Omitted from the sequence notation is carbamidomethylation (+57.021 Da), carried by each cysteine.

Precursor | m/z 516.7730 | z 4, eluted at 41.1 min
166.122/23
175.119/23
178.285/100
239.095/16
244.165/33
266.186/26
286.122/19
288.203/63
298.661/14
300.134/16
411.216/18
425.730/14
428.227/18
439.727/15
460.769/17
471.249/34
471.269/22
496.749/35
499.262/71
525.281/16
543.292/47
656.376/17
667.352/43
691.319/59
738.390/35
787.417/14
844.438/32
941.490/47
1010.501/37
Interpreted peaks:
- 244.165: y(2)
- 543.292: y(4)
- 656.376: y(5)
- 787.417: y(6)
- 844.438: y(7)
- 941.490: y(8)
- 471.249: y(8)^2
- 428.227: b(4)
- 499.262: b(5)
- 298.661: b(6)^2
- 667.352: b(7)
- 738.390: b(8)
- 1010.501: b(12)
- 525.281: y(4)-18
- 411.216: b(9)-18^2
- 439.727: b(10)-18^2
- 496.749: b(12)-18^2
- 471.269: a(5)
- 286.122: internal PGM
- 300.134: internal PW(ox)
Suggested sequence: RAEAAPAATGGGIPGMLPW(ox)PK
How sure: fairly high, 85%
Alternative assignments: RAEAAPAATGGGIPGMLP(ox)WPK, very low, 10%
Modifications: oxidation on W19 | Elemental formula: C92H146N26O26S | Backbone bonds with an ion: 12 of 20 | Source protein: Dihydrolipoyllysine-residue acetyltransferase component of pyruvate dehydrogenase complex (aceF, P06959) | Location: 371-391 | Order not fixed by the main ion series: R1-A4, T9-G12, P18-W19, P20-K21

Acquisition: Sample species: Escherichia coli. Sample conditions: run type: fraction series; strain: K12; material: affinity pull-down eluate from cell lysate; genotype: SPA-tagged yacL; treatment: anti-FLAG pull-down, bait YacL; extract: sulfo-SDA crosslinked tryptic peptides, peptide size exclusion fraction; fraction: SEC fraction 08. Protein cleavage by trypsin. Run on Orbitrap Fusion Lumos.